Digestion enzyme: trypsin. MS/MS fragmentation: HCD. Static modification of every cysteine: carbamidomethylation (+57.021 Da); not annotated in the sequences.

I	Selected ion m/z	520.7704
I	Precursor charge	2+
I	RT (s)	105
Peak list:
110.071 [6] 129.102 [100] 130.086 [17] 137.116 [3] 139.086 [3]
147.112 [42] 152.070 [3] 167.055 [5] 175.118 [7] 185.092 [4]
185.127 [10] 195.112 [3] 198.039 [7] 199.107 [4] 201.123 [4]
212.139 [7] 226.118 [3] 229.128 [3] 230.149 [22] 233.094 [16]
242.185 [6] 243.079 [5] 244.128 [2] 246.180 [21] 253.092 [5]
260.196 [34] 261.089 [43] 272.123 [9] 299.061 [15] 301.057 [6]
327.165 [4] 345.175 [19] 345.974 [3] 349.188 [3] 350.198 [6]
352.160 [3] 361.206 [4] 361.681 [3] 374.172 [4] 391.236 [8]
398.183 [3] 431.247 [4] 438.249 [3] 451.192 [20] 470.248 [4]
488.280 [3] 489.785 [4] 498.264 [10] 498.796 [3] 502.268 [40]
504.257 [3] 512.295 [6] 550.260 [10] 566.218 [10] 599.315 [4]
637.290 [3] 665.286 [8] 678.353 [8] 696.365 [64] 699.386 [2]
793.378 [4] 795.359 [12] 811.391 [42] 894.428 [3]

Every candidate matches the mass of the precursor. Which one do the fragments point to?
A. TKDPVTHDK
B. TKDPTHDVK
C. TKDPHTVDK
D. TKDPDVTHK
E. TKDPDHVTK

Option B, TKDPTHDVK. b and y ion matches: 8 for A, 13 for B, 9 for C, 8 for D and 9 for E.

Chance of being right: 99%
Ions assigned: 110.071 = imm. H, 129.102 = y1-H2O, 130.086 = y1-NH3, 147.112 = y1, 212.139 = b2-H2O, 230.149 = b2, 246.180 = y2, 327.165 = b3-H2O, 345.175 = b3, 352.160 = int HDV, 361.206 = y3, 398.183 = b7(2+), 451.192 = int DPTH, 470.248 = y8(2+), 498.264 = y4, 550.260 = int PTHDV, 599.315 = y5, 678.353 = y6-H2O, 696.365 = y6, 793.378 = y7-H2O, 795.359 = b7, 811.391 = y7, 894.428 = b8